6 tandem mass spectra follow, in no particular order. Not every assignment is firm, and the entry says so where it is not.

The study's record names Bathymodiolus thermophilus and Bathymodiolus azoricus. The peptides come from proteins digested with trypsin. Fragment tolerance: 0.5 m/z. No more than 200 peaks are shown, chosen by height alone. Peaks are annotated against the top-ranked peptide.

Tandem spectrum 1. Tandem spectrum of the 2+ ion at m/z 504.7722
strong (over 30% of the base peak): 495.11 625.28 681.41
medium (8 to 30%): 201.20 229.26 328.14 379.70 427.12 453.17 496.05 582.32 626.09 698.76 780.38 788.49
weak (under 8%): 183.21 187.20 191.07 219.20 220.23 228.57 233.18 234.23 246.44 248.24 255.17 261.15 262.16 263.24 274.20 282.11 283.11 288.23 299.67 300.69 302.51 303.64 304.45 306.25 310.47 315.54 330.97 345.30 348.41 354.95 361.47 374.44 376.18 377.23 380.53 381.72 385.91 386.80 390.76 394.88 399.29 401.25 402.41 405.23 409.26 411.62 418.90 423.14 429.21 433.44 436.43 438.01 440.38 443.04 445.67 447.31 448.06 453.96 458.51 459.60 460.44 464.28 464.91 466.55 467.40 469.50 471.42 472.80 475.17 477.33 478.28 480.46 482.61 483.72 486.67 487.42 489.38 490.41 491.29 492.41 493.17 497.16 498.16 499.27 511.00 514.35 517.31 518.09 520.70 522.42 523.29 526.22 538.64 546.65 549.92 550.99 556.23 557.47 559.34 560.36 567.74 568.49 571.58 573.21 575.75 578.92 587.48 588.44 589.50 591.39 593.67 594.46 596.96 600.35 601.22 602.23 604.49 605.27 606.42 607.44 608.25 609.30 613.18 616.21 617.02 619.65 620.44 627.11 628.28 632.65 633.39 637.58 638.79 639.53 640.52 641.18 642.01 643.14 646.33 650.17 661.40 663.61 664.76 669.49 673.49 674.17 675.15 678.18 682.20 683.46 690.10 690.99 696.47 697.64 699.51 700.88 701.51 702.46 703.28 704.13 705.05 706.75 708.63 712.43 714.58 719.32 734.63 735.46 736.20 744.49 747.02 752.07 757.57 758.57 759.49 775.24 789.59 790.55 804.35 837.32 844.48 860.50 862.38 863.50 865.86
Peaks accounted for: no assignments
Assignment: unknown

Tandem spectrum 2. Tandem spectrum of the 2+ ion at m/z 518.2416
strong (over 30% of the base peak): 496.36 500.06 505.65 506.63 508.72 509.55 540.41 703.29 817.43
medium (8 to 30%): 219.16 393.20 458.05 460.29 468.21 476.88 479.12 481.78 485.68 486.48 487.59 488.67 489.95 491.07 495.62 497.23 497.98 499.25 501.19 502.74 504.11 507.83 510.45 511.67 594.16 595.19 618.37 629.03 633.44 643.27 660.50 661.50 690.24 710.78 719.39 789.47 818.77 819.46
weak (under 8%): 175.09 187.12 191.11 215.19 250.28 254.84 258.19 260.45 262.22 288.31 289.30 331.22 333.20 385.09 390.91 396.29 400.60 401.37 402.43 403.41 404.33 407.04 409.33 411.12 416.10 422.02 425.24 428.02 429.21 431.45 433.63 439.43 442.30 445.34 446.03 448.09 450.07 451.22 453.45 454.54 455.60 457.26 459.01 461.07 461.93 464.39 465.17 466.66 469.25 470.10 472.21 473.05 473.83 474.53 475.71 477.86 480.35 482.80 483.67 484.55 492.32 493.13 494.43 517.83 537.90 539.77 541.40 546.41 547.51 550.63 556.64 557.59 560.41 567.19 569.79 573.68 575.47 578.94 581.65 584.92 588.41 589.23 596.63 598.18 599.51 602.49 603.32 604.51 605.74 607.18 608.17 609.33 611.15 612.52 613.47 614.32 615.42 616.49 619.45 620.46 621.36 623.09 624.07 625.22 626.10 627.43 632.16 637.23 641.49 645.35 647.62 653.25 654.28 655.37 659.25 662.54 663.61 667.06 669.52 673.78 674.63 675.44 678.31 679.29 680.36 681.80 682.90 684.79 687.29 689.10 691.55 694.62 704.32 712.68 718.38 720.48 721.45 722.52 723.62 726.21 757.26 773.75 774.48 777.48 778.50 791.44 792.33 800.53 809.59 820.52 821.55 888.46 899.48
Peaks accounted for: no assignments
Assignment: unknown

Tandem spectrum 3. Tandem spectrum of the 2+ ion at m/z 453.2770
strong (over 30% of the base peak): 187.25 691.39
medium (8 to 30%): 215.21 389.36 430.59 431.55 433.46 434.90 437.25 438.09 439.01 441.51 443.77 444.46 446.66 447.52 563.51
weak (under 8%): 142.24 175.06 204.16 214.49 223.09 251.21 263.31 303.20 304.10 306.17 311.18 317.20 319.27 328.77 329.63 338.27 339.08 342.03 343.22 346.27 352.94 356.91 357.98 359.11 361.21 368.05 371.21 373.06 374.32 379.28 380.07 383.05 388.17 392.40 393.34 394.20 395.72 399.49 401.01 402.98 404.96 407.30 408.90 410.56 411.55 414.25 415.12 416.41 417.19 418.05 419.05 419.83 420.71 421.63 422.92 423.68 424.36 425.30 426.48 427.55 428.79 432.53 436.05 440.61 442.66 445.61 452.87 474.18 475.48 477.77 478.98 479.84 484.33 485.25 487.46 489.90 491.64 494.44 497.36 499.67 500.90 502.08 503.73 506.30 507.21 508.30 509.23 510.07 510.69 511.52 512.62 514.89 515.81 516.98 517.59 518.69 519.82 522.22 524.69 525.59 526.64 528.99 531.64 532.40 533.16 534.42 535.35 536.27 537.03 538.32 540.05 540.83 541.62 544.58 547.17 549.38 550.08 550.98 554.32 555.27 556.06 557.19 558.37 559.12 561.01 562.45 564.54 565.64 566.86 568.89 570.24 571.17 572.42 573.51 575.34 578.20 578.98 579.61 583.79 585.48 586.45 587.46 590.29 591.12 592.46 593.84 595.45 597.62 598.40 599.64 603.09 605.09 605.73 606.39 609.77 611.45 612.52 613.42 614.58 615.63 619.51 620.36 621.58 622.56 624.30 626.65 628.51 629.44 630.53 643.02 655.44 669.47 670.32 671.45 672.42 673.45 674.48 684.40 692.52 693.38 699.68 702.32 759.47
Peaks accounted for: no assignments
Assignment: none found

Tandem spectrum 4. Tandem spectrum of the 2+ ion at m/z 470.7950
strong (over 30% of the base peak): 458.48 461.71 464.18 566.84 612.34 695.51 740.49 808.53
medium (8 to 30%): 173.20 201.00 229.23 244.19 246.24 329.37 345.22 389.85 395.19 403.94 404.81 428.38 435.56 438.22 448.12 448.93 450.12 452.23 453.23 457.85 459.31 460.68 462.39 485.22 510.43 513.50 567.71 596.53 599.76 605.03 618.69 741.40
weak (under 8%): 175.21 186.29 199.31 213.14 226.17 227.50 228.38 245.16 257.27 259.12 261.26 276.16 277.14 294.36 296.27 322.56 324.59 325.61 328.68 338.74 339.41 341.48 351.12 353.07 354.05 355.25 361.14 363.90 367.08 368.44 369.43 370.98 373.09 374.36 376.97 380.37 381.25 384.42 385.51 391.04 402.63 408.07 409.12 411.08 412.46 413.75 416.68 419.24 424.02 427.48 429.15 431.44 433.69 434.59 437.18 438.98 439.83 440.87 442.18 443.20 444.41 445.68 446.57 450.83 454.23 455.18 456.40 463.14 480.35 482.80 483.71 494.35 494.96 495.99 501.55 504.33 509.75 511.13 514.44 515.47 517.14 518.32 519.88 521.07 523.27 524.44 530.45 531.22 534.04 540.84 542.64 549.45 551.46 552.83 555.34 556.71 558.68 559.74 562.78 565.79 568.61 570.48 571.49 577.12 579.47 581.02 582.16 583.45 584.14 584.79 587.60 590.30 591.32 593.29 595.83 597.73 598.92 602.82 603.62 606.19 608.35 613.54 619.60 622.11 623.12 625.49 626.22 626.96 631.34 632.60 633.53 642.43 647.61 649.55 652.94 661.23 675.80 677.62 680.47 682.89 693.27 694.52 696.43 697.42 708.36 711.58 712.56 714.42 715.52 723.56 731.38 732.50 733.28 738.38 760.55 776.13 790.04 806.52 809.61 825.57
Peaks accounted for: 246.24 [y2 +LN], 345.22 [y3 +V], 458.48 [y4 +L], 612.34 [y6 +PG], 740.49 [y7 +K], 201.00 [b2 +SL], 329.37 [b3 +K], 596.53 [b6 +PGL], 695.51 [b7 +V], 808.53 [b8 +L], 229.23 [y2-NH3], 173.20 [a2], 461.71 [p-H2O++], 597.73 [b6 isotope], 696.43 [b7 isotope], 741.40 [y7 isotope], 809.61 [b8 isotope]
Assignment: SLKPGLVLN
Assignment confidence: fairly high

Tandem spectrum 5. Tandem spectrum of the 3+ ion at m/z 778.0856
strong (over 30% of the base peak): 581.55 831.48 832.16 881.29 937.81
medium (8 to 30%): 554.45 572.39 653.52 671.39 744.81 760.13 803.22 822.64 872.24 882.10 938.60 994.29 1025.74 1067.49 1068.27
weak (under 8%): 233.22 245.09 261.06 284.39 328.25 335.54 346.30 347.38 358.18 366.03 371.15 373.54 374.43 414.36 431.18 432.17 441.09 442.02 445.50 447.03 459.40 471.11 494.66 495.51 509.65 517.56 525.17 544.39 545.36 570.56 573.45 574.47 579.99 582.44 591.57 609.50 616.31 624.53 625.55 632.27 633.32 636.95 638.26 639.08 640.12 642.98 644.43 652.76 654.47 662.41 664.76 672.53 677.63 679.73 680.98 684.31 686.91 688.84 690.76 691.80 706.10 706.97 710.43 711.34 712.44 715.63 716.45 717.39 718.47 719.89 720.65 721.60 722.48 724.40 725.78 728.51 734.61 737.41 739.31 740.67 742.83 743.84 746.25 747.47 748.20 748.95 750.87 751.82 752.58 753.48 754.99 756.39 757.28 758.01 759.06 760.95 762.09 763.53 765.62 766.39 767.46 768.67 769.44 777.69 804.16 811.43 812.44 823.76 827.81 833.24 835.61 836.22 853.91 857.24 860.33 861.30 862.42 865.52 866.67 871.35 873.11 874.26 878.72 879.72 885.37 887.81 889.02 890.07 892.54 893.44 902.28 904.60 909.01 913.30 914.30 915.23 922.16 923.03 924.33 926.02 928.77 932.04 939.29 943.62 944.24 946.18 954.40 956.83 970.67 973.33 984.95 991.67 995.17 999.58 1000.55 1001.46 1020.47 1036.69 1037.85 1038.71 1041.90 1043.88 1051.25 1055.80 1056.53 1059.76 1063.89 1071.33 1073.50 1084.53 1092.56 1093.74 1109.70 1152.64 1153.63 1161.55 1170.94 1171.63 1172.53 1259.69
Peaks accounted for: no assignments
Assignment: unknown

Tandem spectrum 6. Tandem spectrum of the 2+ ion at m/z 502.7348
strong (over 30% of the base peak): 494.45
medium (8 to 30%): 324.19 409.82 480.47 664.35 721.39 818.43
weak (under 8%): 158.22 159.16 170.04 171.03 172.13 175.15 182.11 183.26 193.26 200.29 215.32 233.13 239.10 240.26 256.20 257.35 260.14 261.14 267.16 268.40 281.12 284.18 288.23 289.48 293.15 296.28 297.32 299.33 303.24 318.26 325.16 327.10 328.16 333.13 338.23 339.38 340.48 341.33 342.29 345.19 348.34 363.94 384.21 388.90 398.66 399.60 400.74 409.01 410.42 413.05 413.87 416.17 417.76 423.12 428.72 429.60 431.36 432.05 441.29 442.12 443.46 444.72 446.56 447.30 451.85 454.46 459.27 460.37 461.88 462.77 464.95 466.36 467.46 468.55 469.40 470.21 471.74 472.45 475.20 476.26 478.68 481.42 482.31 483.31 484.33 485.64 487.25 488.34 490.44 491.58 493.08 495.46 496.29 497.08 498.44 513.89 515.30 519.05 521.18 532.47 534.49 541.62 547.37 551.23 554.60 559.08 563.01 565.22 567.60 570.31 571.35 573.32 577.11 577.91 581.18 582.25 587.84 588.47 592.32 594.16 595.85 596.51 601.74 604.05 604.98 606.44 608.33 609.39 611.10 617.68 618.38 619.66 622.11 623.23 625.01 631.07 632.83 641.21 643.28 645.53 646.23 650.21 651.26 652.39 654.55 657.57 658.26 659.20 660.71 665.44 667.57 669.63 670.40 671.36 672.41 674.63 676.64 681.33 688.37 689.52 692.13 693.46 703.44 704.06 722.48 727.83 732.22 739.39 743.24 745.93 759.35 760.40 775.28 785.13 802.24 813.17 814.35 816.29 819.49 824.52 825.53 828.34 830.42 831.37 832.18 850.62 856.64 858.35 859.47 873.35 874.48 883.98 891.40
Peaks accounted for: 175.15 [y1 +R], 338.23 [y2 +Y], 664.35 [y4 +YY], 721.39 [y5 +G], 818.43 [y6 +P], 409.82 [y6++], 284.18 [b2 +WP], 487.25 [b4-NH3], 324.19 [b3-NH3 or y4-NH3++], 665.44 [y4 isotope], 722.48 [y5 isotope], 819.49 [y6 isotope]
Assignment: WPGYYYR
Assignment confidence: fairly high